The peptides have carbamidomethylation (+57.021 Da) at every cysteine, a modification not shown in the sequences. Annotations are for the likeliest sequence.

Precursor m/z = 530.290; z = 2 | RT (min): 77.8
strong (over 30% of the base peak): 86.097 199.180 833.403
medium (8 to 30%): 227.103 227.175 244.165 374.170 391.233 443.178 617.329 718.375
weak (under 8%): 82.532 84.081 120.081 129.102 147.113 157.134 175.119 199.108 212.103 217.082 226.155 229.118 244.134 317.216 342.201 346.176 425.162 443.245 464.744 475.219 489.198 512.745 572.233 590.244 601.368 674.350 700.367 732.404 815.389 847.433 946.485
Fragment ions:
ion	m/z
immonium L/I	86.097
a2	199.180
y7	833.403
y2	244.165
y5	617.329
b2	227.175
y6	718.375
y3	391.233
int PE	227.103
int PEF	374.170
int DTPE	443.178
y7-H2O	815.389
y8	946.485
b3	342.201
y1	147.113
y2-H2O	226.155
y1-H2O	129.102
int DT	217.082
immonium K-NH3	84.081
int TPEF	475.219
int ID	229.118
y6-H2O	700.367
int TP	199.108
b4	443.245
y8-H2O++	464.744
immonium F	120.081
Leading candidate: LIDTPEFPK
Confidence: secure, 99%
Competing matches: n/a
PTMs: none | Elemental formula: C50H78N10O15 | Calculated monoisotopic mass: 1058.5648 Da | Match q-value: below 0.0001 | Organism: Bacillus atrophaeus | Observed mass: 1058.565 Da

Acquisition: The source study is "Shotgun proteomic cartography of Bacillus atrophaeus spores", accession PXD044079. Sample species: Bacillus atrophaeus ATCC 9372. Experimental condition: strain: ATCC 9372; material: spores; extract: SDS-PAGE single band, trypsin digest. The proteins underwent trypsin digestion. Analysis was carried out on Q Exactive HF.